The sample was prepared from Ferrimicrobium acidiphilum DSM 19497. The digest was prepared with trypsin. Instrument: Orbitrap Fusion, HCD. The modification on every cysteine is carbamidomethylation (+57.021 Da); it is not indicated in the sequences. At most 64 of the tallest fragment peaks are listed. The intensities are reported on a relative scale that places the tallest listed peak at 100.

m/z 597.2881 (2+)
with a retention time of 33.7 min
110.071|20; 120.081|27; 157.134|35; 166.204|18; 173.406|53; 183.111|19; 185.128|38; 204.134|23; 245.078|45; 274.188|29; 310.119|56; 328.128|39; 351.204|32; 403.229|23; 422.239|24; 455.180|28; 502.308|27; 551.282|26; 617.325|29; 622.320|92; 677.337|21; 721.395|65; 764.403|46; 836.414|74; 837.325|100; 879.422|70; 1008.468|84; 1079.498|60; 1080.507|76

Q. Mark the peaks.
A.
120.081,imm. F
204.134,y2
245.078,b2
351.204,y3
422.239,y4
455.180,b4-H2O
551.282,y5
622.320,y6
721.395,y7
836.414,y8

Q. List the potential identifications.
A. EDLDVAEAFGK (confidence 99%)
Apparently also in the isolation window: IAEDFDVEVR (2+), giving b2 185.128, y2 274.188, y3 403.229, y5 617.325, y7 879.422, y8 1008.468, y9 1079.498